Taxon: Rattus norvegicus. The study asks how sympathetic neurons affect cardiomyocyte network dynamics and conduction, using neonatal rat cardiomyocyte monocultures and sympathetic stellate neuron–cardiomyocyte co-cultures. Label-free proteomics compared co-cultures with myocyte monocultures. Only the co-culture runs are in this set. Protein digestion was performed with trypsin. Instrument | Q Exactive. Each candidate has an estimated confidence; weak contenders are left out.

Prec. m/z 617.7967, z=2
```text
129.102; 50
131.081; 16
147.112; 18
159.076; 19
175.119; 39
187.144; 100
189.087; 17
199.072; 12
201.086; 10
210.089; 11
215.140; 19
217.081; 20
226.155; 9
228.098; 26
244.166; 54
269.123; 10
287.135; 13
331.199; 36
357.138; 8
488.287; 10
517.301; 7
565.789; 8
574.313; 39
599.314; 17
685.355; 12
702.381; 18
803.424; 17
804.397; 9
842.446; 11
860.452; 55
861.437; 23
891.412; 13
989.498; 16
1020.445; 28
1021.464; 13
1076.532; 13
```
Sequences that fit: {"ASSEGTQGSVSPK": "99%"}
Molecular formula: C49H83N15O22
Mass error: -3.9 ppm
Share of listed intensity explained: 62%
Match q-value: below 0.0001
Protein: LIM domain binding 3 (Ldb3, A0A096MJ01)
Protein's organism: Rattus norvegicus
Measured neutral mass: 1233.579 Da
Peak annotations: 129.102 is y1-H2O; 131.081 is a2; 147.112 is y1; 159.076 is b2; 189.087 is int. SE-CO; 199.072 is int. SE-H2O; 217.081 is int. SE; 226.155 is y2-H2O; 228.098 is b3-H2O; 244.166 is y2; 269.123 is int. GTQ-H2O; 287.135 is int. GTQ; 331.199 is y3; 357.138 is b4-H2O; 517.301 is y5; 574.313 is y6; 685.355 is y7-NH3; 702.381 is y7; 803.424 is y8; 842.446 is y9-H2O; 860.452 is y9; 989.498 is y10; 1076.532 is y11